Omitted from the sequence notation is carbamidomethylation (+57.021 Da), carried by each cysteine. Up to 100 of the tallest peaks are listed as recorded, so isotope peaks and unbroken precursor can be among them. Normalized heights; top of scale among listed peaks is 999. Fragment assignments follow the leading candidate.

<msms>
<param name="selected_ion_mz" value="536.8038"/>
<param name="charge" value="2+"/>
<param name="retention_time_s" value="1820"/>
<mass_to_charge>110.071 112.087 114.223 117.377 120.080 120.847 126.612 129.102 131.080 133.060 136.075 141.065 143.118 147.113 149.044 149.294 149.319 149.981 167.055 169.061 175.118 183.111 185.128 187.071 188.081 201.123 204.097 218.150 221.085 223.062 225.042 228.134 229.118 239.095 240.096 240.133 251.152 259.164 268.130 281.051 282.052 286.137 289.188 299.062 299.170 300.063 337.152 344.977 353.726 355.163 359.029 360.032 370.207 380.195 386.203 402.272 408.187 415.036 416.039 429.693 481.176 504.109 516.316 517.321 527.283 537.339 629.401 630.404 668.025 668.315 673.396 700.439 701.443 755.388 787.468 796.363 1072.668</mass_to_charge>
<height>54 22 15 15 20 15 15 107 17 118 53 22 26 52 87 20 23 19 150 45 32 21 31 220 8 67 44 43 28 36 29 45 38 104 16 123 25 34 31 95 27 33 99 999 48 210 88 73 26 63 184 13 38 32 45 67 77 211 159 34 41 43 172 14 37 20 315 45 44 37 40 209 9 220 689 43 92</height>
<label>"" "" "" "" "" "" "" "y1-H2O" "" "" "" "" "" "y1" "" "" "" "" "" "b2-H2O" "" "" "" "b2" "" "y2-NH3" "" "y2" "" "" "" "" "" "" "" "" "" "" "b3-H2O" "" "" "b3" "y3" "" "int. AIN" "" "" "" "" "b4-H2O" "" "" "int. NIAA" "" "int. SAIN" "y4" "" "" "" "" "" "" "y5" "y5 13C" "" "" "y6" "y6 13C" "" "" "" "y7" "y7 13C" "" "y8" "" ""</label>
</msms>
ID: EGVSAINIAAK (confidence 99%)
Elemental formula: C46H81N13O16 | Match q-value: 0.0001 | Order not fixed by the main ion series: E1-G2

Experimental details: Derived from Staphylococcus aureus. Peptides were generated by digestion with trypsin. Tandem mass spectra were obtained on Orbitrap Fusion Lumos.